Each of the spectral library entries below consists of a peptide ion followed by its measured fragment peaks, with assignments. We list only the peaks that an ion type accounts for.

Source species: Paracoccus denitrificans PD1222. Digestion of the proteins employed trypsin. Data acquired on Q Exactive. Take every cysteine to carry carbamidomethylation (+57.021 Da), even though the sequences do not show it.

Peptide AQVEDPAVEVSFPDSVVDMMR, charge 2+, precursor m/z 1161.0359
169.10;62 = internal PA,
175.12;267 = y1,
183.08;110 = b2-NH3,
200.10;999 = b2,
229.12;99 = internal VE,
284.12;91 = internal DPA,
299.17;301 = b3,
344.15;135 = internal VED,
397.21;302 = internal PAVE,
428.22;99 = b4,
437.20;300 = y3,
496.28;95 = internal PAVEV,
543.24;252 = b5,
552.23;106 = y4,
651.29;77 = y5,
711.33;225 = b7,
810.40;348 = b8,
837.40;297 = y7,
939.45;117 = b9,
1049.48;965 = y9,
1196.55;365 = y10,
1283.57;776 = y11,
1382.66;475 = y12,
1511.69;828 = y13,
1610.75;396 = y14,
1778.85;710 = y16,
1893.89;110 = y17
ID confidence: very likely, 90%

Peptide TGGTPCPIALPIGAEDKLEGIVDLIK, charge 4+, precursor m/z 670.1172
211.14;471 = internal PI,
216.10;110 = b3,
230.10;231 = internal PC-CO,
244.13;89 = internal DK,
258.09;460 = internal PC,
260.20;348 = y2,
268.17;112 = internal PIG,
282.18;357 = internal PIA,
299.14;86 = b4-H2O,
317.15;412 = b4,
339.20;118 = internal PIGA,
373.28;290 = y3,
468.23;266 = internal PCPI,
488.31;116 = y4,
539.27;84 = internal PCPIA,
556.22;313 = b6-H2O,
570.66;242 = y16^3,
571.00;448 = y16^3 isotope,
574.23;606 = b6,
583.28;186 = internal PIGAED,
587.38;250 = y5,
652.35;108 = internal PCPIAL,
750.42;999 = y14^2,
757.48;381 = y7,
766.36;105 = b8-H2O,
784.37;263 = b8,
806.96;334 = y15^2,
807.46;399 = y15^2 isotope,
837.39;718 = b9-H2O,
886.53;324 = y8,
912.02;195 = y17^2,
947.54;106 = y18^2,
950.48;366 = b10-H2O,
968.49;266 = b10,
999.61;299 = y9,
1052.62;108 = y20^2,
1242.72;81 = y11,
1371.77;86 = y12,
1499.84;227 = y14
ID confidence: near certain, 99%

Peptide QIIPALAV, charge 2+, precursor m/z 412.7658
70.07;335 = Imm-P,
72.08;650 = Imm-V,
86.10;999 = Imm-L/I,
118.09;788 = y1,
169.10;88 = internal PA,
189.12;482 = y2,
242.15;382 = b2,
282.18;137 = internal IPA,
355.23;131 = b3,
523.32;260 = b5
ID confidence: near certain, 99%